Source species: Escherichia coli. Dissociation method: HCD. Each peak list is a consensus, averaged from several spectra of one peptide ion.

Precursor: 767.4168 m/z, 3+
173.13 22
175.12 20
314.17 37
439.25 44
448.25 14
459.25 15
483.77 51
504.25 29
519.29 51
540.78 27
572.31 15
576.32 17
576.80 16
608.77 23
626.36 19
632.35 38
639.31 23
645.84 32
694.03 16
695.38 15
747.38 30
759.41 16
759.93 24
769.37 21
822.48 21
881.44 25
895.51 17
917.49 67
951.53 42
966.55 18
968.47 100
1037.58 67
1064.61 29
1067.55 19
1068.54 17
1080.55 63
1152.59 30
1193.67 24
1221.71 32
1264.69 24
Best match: LN[+0.9840]VSGHRLGTAEIESALVAHPK
How sure: 60%
Alternative assignments: nothing close
Ions assigned: 822.48 (y8), 951.53 (y9), 1064.61 (y10), 1193.67 (y11), 1264.69 (y12), 759.41 (y15-H2O 2+), 917.49 (b9-H2O), 459.25 (b9-H2O 2+), 314.17 (internal AEI), 759.93 (y15-H2O 2+ isotope)